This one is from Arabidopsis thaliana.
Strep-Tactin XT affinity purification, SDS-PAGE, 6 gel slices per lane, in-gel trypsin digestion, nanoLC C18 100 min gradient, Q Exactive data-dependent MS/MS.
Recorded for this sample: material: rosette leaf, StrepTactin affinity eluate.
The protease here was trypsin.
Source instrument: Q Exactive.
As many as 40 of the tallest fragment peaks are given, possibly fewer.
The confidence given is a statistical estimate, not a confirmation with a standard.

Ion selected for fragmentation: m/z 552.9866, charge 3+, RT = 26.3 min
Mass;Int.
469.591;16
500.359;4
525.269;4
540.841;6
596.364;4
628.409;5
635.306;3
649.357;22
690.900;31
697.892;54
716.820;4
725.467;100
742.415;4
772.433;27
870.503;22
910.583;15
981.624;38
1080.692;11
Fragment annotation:
  500.359 y4+
  628.409 y6+
  725.467 y7+
  910.583 y8+
  981.624 y9+
  1080.692 y10+
  540.841 y10++
  690.900 y13++
  772.433 y14++
  596.364 y11-NH3++
Possible sequences:
* IYGDQVAK(cam)PGAIIVR - strong
Mods: carbamidomethylation on K8; Molecular formula: C75H125N21O21; Calculated mass: 1655.9359 Da; Backbone bonds with an ion: 8 of 14; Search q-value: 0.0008